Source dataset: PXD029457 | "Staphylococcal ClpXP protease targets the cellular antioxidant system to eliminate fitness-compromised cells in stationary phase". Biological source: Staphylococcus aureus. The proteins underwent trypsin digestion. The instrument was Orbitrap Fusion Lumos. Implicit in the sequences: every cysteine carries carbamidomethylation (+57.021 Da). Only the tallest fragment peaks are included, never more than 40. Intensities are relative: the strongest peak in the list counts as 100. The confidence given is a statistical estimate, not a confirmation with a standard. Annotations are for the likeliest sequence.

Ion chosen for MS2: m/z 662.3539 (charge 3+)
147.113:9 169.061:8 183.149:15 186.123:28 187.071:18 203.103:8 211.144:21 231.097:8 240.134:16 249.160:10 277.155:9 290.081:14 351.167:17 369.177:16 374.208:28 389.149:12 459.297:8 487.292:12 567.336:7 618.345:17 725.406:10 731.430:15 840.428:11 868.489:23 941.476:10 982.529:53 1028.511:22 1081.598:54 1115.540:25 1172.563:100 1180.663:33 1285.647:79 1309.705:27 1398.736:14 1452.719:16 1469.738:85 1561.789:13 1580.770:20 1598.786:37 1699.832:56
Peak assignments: 567.336: y5, 725.406: y7 +SA, 840.428: y8 +D, 941.476: y9 +T, 1028.511: y10 +S, 1115.540: y11 +S, 1172.563: y12 +G, 1285.647: y13 +L, 1398.736: y14 +I, 1561.789: y15 +Y, 186.123: a2, 374.208: internal-PLY, 487.292: internal-PLYI
Candidate: NVPLYILGSSTDSAHLAAR
P(correct): 0.70
Not ruled out: NVPLYILGSSTDSAHIAAR (0.25)
The sequence fits with Ile and with Leu.
Measured neutral mass: 1984.040 Da
Probable second peptide in the scan: EGVTECEVVNHIEQTIK, 3+, precursor 662.33. Ions: 147.113: y1, 187.071: b2, 618.345: y5, 731.430: y6, 868.489: y7, 982.529: y8, 1081.598: y9, 1180.663: y10, 1309.705: y11, 1469.738: y12, 1598.786: y13, 1699.832: y14